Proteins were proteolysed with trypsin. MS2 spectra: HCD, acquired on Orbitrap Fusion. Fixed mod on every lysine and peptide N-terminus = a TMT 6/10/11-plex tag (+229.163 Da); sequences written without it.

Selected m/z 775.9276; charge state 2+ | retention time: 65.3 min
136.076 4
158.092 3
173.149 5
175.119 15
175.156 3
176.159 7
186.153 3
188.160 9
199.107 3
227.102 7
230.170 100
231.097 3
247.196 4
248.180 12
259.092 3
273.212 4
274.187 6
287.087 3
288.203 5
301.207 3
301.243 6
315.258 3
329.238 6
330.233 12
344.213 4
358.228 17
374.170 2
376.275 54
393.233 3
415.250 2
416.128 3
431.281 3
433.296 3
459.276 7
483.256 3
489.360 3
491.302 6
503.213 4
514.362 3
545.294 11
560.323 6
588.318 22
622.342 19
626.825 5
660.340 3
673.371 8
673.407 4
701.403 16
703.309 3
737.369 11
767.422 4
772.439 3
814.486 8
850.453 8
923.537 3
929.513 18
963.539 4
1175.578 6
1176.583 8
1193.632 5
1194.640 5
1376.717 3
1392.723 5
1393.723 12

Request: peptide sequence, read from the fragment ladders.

The neutral mass is 1549.841 Da for the 2+ precursor at m/z 775.9276.

y series from the C-terminal end, starting value H2O + H+ (19.018):
y1 376.275: +357.257 = K(+229.16)
y2 491.302: +115.027 = D
y3 622.342: +131.040 = M
y4 737.369: +115.027 = D
y5 850.453: +113.084 = L/I
y6 963.539: +113.086 = L/I
y8 1193.632: +230.093 = a gap (could be E + T, or M + V, in either order)
Mass difference, last y ion to MH+: 357.22 = Q with the terminal +229.16

For the b series, read from the N-terminus and start from a proton (1.007):
b1 358.228: +357.221 = Q with the terminal +229.16
b2 459.276: +101.048 = T
b3 588.318: +129.042 = E
b4 701.403: +113.085 = L/I
b5 814.486: +113.083 = L/I
b6 929.513: +115.027 = D
b8 1175.578: +246.065 = a gap (could be D + M, in either order)
Delta (MH+ - H2O - last b): 357.26 = K(+229.16)

The match is the peptide QTELLDMDK. Its calculated mass is 1549.843 Da. Caveat: nothing in these steps tells L from I.

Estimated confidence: 0.99
Assigned peaks: whole tag at 230.170 | internal TE at 231.097 | a_1+ at 330.233 | b_1+ at 358.228 | y_1+ at 376.275 | a_2+ at 431.281 | b_2+ at 459.276 | y_2+ at 491.302 | a_3+ at 560.323 | b_3+ at 588.318 | y_3+ at 622.342 | a_4+ at 673.407 | b_4+ at 701.403 | y_4+ at 737.369 | b_5+ at 814.486 | y_5+ at 850.453 | b_6+ at 929.513 | y_6+ at 963.539 | b_8+ at 1175.578 | b_8+ isotope at 1176.583 | y_8+ at 1193.632 | y_8+ isotope at 1194.640